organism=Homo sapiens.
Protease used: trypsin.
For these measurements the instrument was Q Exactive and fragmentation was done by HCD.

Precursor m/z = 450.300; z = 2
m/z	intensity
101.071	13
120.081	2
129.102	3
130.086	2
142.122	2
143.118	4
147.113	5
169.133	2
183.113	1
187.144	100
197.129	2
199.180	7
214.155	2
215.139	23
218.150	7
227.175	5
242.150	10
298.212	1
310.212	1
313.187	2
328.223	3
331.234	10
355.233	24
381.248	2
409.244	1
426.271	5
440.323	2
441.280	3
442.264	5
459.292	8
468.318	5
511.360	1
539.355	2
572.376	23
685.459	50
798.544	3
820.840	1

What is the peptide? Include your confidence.
TLLLQIAK
Assignment confidence: 0.99

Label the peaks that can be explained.
y1 (147.11); y2 (218.15); y3 (331.23); y4 (459.29); y5 (572.38); y6 (685.46); y7 (798.54); b2 (215.14); b3 (328.22); y1-H2O (129.10); y1-NH3 (130.09); y4-H2O (441.28); y4-NH3 (442.26); b2-H2O (197.13); b3-H2O (310.21); a2 (187.14); int(LL-CO) (199.18); int(LQ-CO) (214.16); int(LL) (227.18); int(LQ) (242.15); int(QIA) (313.19); int(LLQ) (355.23); int(LQIA) (426.27); int(LLLQ) (468.32); Imm-Q (101.07)

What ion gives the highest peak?
That peak, m/z 187.144, is a2: the first 2 residues (TL), charge 1+, minus CO.

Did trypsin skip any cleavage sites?
Count: 0.